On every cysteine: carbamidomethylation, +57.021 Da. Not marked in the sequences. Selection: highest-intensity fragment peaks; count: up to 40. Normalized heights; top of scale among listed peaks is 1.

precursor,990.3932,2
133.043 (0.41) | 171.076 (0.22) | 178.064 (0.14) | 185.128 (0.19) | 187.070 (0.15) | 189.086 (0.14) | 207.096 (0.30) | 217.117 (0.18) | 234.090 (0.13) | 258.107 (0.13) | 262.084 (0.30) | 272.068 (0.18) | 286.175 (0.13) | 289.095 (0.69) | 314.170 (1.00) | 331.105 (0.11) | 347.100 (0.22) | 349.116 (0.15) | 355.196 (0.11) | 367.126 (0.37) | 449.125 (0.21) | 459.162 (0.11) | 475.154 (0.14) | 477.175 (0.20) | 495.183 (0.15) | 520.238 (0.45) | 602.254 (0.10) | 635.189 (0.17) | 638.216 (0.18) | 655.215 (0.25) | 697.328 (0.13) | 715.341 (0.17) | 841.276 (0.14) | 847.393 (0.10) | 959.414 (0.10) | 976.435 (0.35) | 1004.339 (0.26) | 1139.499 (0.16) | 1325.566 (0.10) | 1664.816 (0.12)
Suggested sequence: LATSCSLNEYGECQCTS
Confidence in the match: 99%
Close rivals: nothing close
Modified residues: only the fixed ones
Molecular formula: C77H122N22O33S3
Error: +0.6 ppm
Share of listed intensity explained: 54%
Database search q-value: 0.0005
Protein's organism: Mus musculus
Neutral mass: 1978.772 Da
Order taken from the database: L1-A2, S4-N8, G11-E12, T16-S17
What each peak is:
133.043 (0.41) imm. C(cam) | 171.076 (0.22) unassigned | 178.064 (0.14) unassigned | 185.128 (0.19) b2 | 187.070 (0.15) unassigned | 189.086 (0.14) y2-18 | 207.096 (0.30) y2 | 217.117 (0.18) unassigned | 234.090 (0.13) unassigned | 258.107 (0.13) unassigned | 262.084 (0.30) unassigned | 272.068 (0.18) unassigned | 286.175 (0.13) b3 | 289.095 (0.69) unassigned | 314.170 (1.00) unassigned | 331.105 (0.11) unassigned | 347.100 (0.22) int(GEC) | 349.116 (0.15) y3-18 | 355.196 (0.11) b4-18 | 367.126 (0.37) y3 | 449.125 (0.21) int(CQC) | 459.162 (0.11) unassigned | 475.154 (0.14) unassigned | 477.175 (0.20) y4-18 | 495.183 (0.15) y4 | 520.238 (0.45) int(LNEY) | 602.254 (0.10) b6-18 | 635.189 (0.17) unassigned | 638.216 (0.18) unassigned | 655.215 (0.25) y5 | 697.328 (0.13) unassigned | 715.341 (0.17) b7-18 | 841.276 (0.14) y7 | 847.393 (0.10) b8 | 959.414 (0.10) b9-17 | 976.435 (0.35) b9 | 1004.339 (0.26) y8 | 1139.499 (0.16) b10 | 1325.566 (0.10) b12 | 1664.816 (0.12) unassigned

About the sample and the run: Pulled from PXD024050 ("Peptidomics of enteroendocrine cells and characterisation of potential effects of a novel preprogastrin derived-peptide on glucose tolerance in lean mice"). The sample under study is from Mus musculus. Peptides analyzed as is, no protease digest. The instrument used was Q Exactive.